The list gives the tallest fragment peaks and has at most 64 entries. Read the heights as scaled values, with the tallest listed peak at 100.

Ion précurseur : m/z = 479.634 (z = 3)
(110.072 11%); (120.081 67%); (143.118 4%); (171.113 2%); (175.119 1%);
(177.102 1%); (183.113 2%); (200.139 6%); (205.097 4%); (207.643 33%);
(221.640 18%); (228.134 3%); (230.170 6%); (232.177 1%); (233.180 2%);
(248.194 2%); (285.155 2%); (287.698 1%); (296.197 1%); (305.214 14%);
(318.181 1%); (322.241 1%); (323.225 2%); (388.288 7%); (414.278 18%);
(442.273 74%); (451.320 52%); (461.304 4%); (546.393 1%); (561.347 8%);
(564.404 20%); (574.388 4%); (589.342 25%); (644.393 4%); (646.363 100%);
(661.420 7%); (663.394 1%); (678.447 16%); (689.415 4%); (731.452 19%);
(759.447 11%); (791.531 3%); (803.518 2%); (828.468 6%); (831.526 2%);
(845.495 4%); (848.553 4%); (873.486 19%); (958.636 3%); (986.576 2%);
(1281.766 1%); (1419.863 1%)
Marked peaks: 451.320 y1 +K[TMTpro], 564.404 y2 +L, 678.447 y3 +N, 791.531 y4 +L, 848.553 y5 +G, 442.273 b1 +[TMTpro]-H, 221.640 b1 2+, 589.342 b2 +F, 646.363 b3 +G, 759.447 b4 +L, 873.486 b5 +N, 986.576 b6 +L, 546.393 y2-H2O, 661.420 y3-NH3, 831.526 y5-NH3, 414.278 a1, 561.347 a2, 731.452 a4, 845.495 a5, 143.118 int. GL-CO, 171.113 int. GL, 177.102 int. FG-CO, 200.139 int. LN-CO, 205.097 int. FG, 228.134 int. LN, 285.155 int. GLN, 318.181 int. FGL, 110.072 imm H, 120.081 imm F, 305.214 intact tag
Putative IDs:
1) [TMTpro]-HFGLNLK[TMTpro] [99%]
Molecular formula: C55[13C]14H111N13[15N]4O15
Intensity explained: 85%
Bonds covered: 6 of 6
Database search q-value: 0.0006
From protein: Laminin subunit alpha-2 (LAMA2, A0A9F5ICV6)
Species: Python bivittatus
Stretches of unproven order: none

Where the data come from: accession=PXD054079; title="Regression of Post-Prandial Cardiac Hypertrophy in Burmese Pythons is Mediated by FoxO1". The analysed material came from Python bivittatus. Recorded for this sample: material: heart ventricle tissue; mixed: pooled feeding timepoints (TMT multiplex). Digestion enzyme: trypsin. Instrument | Q Exactive HF-X. The software merged each recognised isotope cluster into one peak at charge 1.